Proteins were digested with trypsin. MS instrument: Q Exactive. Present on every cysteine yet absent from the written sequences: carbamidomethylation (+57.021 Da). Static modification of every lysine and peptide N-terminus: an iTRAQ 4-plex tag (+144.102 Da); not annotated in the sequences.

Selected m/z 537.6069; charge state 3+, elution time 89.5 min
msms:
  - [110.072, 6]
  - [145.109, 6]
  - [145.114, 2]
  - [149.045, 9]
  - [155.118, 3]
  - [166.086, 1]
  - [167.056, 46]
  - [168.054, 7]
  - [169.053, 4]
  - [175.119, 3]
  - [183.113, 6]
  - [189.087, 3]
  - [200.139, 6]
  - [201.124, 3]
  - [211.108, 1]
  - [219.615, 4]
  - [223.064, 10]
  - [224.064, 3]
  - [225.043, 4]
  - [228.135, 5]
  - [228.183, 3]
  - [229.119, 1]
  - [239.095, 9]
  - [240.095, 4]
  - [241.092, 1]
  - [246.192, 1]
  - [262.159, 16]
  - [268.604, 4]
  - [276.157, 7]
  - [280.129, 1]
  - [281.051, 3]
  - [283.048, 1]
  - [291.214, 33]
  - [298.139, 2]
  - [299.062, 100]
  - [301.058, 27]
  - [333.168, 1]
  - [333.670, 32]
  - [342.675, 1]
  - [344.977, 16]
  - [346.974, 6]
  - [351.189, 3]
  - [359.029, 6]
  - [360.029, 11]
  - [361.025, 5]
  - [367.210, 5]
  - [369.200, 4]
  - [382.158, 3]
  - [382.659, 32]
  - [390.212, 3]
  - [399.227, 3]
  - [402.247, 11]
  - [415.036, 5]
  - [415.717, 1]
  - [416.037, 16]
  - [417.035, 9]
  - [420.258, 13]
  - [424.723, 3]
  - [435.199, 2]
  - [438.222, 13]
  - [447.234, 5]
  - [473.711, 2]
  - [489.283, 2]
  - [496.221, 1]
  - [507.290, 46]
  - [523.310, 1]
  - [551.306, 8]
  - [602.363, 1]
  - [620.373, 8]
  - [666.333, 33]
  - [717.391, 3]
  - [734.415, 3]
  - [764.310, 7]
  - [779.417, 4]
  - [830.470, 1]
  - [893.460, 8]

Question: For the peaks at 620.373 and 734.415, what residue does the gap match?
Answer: The separation is 114.042, consistent with asparagine (N) at residue mass 114.043.

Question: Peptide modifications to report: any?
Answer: Yes, as follows: phosphorylation on S3.

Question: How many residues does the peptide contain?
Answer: The peptide is 11 residues long.

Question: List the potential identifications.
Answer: SHS(+79.97)LDLNISEK (strong); S(+79.97)HSLDLNISEK (very weak)

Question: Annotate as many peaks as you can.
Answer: 110.072 [imm. H] | 145.109 [cleaved tag] | 183.113 [IS-H2O internal] | 200.139 [LN-CO internal] | 201.124 [IS internal] | 219.615 [b3-H3PO4++] | 228.135 [LN internal] | 229.119 [LD internal] | 268.604 [b3++] | 276.157 [b4-H3PO4++] | 291.214 [y1] | 333.670 [b5-H3PO4++] | 351.189 [b2-H2O] | 369.200 [b2] | 382.659 [b5++] | 390.212 [b6-H3PO4++] | 402.247 [y2-H2O] | 420.258 [y2] | 438.222 [b3-H3PO4] | 447.234 [b7-H3PO4++] | 489.283 [y3-H2O] | 496.221 [b7++] | 507.290 [y3] | 551.306 [b4-H3PO4] | 602.363 [y4-H2O] | 620.373 [y4] | 666.333 [b5-H3PO4] | 717.391 [y5-NH3] | 734.415 [y5] | 764.310 [b5] | 779.417 [b6-H3PO4] | 830.470 [y6-NH3] | 893.460 [b7-H3PO4]

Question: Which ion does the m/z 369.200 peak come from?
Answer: m/z 369.200 is due to b2, that is, the first 2 residues (SH), charge 1+.

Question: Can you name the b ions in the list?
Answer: b2, b3, b5 and b7.

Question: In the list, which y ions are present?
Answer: y1, y2, y3, y4 and y5.

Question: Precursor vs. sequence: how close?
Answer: Computed m/z 537.6058, giving +2.0 ppm error.